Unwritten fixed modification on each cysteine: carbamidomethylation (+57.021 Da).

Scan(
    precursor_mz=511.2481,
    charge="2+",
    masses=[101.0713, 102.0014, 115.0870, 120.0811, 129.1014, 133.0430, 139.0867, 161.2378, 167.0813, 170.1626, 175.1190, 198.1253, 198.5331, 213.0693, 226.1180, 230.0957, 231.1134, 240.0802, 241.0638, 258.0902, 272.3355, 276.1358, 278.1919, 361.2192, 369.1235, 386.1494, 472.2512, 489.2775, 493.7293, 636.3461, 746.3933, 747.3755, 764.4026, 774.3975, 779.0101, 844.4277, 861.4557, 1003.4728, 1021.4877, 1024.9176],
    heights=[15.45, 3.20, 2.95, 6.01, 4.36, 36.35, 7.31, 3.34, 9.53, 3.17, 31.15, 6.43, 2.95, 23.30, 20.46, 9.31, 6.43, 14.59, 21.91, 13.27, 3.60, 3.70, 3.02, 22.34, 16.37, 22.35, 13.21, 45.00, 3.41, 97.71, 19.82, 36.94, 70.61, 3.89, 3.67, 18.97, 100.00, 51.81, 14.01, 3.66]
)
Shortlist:
  CPQFQSVR | almost certain, 99%
Modified residues: only the fixed ones; Formula: C43H68N14O13S; Precursor mass error: +0.5 ppm; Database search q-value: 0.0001; Protein's organism: Danio rerio
Peak labels:
- y1, 175.12
- y3, 361.22
- y4, 489.28
- y5, 636.35
- y6, 764.40
- y7, 861.46
- b2, 258.09
- b3, 386.15
- y4-NH3, 472.25
- y6-H2O, 746.39
- y6-NH3, 747.38
- y7-NH3, 844.43
- b2-H2O, 240.08
- b3-NH3, 369.12
- a1, 133.04
- a2, 230.10
- prec, 1021.49
- internal-PQ-CO, 198.13
- internal-PQ, 226.12
- internal-QF, 276.14
- immonium Q, 101.07
- immonium F, 120.08

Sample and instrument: Species sampled: Danio rerio. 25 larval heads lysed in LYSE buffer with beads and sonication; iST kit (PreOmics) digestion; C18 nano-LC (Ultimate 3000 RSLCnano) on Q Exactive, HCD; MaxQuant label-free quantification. Experimental condition: material: larval heads. Proteins were cut into peptides with trypsin. The spectra were recorded on Q Exactive. Peaks come from MaxQuant's processed lists, in which most multiply charged fragments are given as 1+.